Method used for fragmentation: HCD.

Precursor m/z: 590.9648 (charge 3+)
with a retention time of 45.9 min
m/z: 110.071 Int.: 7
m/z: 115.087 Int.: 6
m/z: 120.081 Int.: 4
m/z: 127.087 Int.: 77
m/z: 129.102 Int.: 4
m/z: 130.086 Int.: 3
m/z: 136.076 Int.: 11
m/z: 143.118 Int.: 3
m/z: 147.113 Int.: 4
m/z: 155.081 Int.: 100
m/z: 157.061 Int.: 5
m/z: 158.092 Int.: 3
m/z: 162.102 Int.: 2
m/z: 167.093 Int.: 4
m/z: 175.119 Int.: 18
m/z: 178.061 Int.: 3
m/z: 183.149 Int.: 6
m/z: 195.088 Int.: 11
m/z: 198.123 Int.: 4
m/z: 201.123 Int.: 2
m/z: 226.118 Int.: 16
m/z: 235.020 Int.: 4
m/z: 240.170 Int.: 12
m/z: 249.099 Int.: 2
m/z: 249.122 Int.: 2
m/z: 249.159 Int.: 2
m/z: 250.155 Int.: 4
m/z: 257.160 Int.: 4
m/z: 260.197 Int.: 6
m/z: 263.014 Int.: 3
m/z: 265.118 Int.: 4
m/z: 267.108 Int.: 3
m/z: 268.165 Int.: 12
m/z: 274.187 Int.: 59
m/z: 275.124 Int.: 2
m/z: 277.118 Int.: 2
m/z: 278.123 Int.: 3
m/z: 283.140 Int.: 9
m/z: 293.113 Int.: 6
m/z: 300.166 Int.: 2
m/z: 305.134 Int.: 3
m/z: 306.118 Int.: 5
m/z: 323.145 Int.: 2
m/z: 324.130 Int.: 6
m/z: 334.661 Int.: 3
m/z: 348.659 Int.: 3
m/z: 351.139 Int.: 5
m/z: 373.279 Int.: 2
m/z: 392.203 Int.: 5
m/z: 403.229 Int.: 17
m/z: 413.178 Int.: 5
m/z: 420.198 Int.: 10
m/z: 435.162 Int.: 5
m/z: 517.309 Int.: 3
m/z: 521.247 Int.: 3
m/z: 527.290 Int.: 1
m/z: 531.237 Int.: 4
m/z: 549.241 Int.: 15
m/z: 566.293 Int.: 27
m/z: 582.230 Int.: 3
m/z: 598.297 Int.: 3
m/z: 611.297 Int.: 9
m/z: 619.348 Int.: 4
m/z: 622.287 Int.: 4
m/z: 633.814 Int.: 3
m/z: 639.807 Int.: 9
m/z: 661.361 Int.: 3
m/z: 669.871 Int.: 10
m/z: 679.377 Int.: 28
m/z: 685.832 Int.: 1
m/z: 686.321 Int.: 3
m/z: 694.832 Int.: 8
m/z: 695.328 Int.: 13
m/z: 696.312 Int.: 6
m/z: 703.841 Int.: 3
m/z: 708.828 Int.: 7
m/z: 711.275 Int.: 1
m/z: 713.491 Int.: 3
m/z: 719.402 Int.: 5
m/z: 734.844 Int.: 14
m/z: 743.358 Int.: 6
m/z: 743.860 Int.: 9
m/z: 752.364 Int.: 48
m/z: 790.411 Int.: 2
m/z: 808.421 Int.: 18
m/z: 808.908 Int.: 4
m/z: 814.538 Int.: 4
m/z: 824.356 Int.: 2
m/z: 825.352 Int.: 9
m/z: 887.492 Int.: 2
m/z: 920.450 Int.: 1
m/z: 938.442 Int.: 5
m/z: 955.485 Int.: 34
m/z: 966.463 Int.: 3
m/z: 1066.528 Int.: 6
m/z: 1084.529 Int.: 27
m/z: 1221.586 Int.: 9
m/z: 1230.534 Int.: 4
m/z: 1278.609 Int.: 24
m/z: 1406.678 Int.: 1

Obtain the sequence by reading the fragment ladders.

The precursor, m/z 590.9648 with charge state 3+, has neutral mass 1769.873 Da.

For the y series, read from the C-terminus and start from water plus a proton (19.018):
y1 175.119: +156.101 = R
y2 274.187: +99.068 = V
y3 403.229: +129.042 = E
y4 566.293: +163.064 = Y
y5 679.377: +113.084 = L/I
y6 808.421: +129.044 = E
y7 955.485: +147.064 = F
y8 1084.529: +129.044 = E
y9 1221.586: +137.057 = H
y10 1278.609: +57.023 = G
y11 1406.678: +128.069 = Q
Remainder from the last y ion to MH+: 364.20 = unidentified residues

In the b series, reading runs from the N-terminus and begins at a proton (1.007):
b2 155.081: +154.074 = a gap that fits G + P (order open)
b3 268.165: +113.084 = L/I

From b 268.165, y 1406.678 and the neutral mass: 97.04 = P

What the steps support is <154.074>LPQGHEFELYEVR; they leave the rest open. L is written for L/I.

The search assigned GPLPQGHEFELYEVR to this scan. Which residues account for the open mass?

154.074 Da is GP, whose residues add up to 154.074.
The whole peptide comes to 1769.874 Da, against 1769.873 measured.

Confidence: 99%
Peak identities:
110.071,imm. H
120.081,imm. F
127.087,a2
136.076,imm. Y
155.081,b2
158.092,y1-NH3
167.093,internal-GH-CO
175.119,y1
195.088,internal-GH
198.123,internal-PQ-CO
226.118,internal-PQ
240.170,a3
249.099,internal-HE-H2O
249.122,internal-EF-CO
250.155,b3-H2O
257.160,y2-NH3
265.118,internal-YE-CO
267.108,internal-HE
268.165,b3
274.187,y2
277.118,internal-EF
283.140,internal-PQG
293.113,internal-YE
306.118,internal-GHE-H2O
323.145,internal-QGH
324.130,internal-GHE
403.229,y3
420.198,internal-PQGH
549.241,internal-PQGHE
566.293,y4
611.297,y9^2
639.807,y10^2
661.361,y5-H2O
679.377,y5
694.832,y11-H2O^2
695.328,y11-NH3^2
696.312,internal-PQGHEF
703.841,y11^2
743.358,y12-H2O^2
743.860,y12-H2O^2 iso1
752.364,y12^2
790.411,y6-H2O
808.421,y6
808.908,y13^2
955.485,y7
1066.528,y8-H2O
1084.529,y8
1221.586,y9
1278.609,y10
1406.678,y11